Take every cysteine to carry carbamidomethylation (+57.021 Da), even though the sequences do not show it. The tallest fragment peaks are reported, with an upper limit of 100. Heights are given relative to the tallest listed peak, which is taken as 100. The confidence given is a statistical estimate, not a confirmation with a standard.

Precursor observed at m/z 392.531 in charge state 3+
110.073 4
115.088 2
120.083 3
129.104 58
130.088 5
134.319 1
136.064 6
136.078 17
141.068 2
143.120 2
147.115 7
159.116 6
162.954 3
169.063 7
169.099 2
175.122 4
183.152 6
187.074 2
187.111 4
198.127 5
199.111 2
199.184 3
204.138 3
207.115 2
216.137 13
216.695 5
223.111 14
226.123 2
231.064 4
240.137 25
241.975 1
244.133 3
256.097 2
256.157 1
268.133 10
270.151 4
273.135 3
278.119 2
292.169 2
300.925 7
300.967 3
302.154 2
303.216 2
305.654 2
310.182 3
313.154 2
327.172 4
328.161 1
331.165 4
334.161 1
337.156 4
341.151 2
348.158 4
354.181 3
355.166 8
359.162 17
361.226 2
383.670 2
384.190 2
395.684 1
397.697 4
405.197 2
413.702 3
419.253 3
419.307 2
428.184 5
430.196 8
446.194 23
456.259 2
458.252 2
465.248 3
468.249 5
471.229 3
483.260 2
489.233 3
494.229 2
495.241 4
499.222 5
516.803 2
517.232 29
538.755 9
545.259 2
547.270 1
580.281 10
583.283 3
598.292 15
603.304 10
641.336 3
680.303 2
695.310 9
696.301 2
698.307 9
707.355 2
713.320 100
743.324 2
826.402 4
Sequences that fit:
- VSYKDN[Deamidated]GTYK [90%]
Molecular formula: C52H78N12O19; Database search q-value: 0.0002; Source protein: Site-specific integrase (CKN69_00785, A0A5F0MQS0); Species: Carnobacterium divergens; Order not shown by the fragments: G7-T8
Fragment annotation: 147.115 [y_1] | 310.182 [y_2] | 468.249 [y_4] | 583.283 [y_5] | 698.307 [y_6] | 826.402 [y_7] | 413.702 [y_7^2+] | 495.241 [y_8^2+] | 538.755 [y_9^2+] | 187.111 [b_2] | 129.104 [y_1-H2O] | 130.088 [y_1-NH3] | 292.169 [y_2-H2O] | 680.303 [y_6-H2O] | 341.151 [y_6-NH3^2+] | 405.197 [y_7-NH3^2+] | 169.099 [b_2-H2O] | 159.116 [a_2] | 136.078 [Y immonium]

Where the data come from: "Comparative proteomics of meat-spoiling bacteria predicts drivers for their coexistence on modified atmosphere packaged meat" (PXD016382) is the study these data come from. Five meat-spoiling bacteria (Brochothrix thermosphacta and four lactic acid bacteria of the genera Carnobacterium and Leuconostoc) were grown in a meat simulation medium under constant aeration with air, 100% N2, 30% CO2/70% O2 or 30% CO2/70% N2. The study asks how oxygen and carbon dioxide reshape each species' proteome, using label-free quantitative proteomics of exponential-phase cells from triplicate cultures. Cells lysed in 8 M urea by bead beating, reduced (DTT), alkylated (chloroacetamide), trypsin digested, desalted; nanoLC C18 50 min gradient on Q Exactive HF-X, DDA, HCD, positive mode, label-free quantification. The sample: material: bacterial cells; medium: meat simulation medium; time: exponential growth phase. The protease used was trypsin. The peptide ions were fragmented by HCD; the mass spectrometer was Q Exactive HF-X.